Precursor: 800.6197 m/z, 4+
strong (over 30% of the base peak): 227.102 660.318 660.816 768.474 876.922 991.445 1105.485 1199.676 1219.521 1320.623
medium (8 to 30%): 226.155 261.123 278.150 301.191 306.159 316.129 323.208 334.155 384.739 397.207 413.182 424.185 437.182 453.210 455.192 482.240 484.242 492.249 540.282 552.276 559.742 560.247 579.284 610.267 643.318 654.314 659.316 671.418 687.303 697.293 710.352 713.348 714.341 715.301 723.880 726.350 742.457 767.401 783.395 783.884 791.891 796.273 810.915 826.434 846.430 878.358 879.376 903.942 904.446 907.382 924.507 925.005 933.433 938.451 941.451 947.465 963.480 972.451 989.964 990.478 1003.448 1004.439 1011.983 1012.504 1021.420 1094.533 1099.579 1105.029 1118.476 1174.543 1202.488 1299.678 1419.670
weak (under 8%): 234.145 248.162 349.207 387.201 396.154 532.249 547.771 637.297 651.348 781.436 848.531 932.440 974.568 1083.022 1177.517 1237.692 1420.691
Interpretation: NNDDKQYIWESDASSFSISEDPRGPTLK
Probability: 90%
Modifications: none; Intensity explained: 23%; From protein: Histidine kinase/HSP90-like ATPase domain-containing protein (NEMVEDRAFT_v1g181671, A7RT97); Residues whose order the peaks leave open: N1-Q6, S17-I18, S19-D21, R23-K28
Peak labels: y7 = 768.474 | b8 = 991.445 | y18^2+ = 947.465 | b6 = 715.301 | b7 = 878.358 | y15^2+ = 810.915 | y10 = 1099.579 | y14^2+ = 767.401 | y17^2+ M+1 = 904.446 | a3 = 316.129 | y16^2+ = 846.430 | y7^2+ = 384.739 | y19^2+ = 1011.983 | y6 = 671.418 | a6 = 687.303 | y25-H2O^2+ = 1419.670 | y20^2+ = 1105.029 | b11^2+ = 697.293 | y12 = 1299.678 | y13^2+ = 723.880 | y17^2+ = 903.942 | y18-H2O^2+ = 938.451 | b9 = 1177.517

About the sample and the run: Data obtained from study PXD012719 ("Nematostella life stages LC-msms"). Biological source: Nematostella vectensis. Digestion of the proteins employed trypsin. Instrument used: Q Exactive. Fragmentation used: HCD.